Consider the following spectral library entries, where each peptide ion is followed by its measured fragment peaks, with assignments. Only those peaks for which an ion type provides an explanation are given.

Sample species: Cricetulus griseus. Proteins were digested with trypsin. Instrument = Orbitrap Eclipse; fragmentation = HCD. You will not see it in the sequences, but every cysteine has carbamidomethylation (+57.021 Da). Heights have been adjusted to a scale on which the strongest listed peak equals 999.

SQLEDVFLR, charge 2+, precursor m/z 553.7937
120.080 <848> imm F | 175.118 <100> y1 | 199.072 <115> b2-NH3 | 216.098 <695> b2 | 233.164 <639> internal FL-CO | 261.160 <176> internal FL | 329.182 <95> b3 | 435.273 <106> y3 | 501.272 <78> y8-H2O 2+ | 534.339 <183> y4
649.364 <235> y5 | 778.408 <514> y6 | 891.490 <999> y7
Assignment confidence: firm

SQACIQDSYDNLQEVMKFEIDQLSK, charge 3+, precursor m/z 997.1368
216.098 <999> b2 | 232.074 <209> internal AC | 234.145 <151> y2 | 287.135 <449> b3 | 419.174 <127> a4 | 447.165 <233> b4 | 475.285 <199> y4 | 590.315 <160> y5 | 832.452 <111> y7 | 911.470 <124> y15 2+
979.517 <273> y8 | 1094.039 <211> y18 2+ | 1094.534 <350> y18 2+ isotope | 1107.600 <157> y9 | 1142.544 <98> y19-H2O 2+ | 1151.549 <489> y19 2+ | 1206.575 <111> y20-H2O 2+ | 1207.058 <430> y20-NH3 2+ | 1215.571 <367> y20 2+ | 1238.648 <245> y10
1272.126 <362> y21 2+ | 1337.720 <158> y11 | 1352.138 <252> y22 2+ | 1387.656 <326> y23 2+ | 1466.755 <148> y12 | 1594.819 <222> y13
Assignment confidence: firm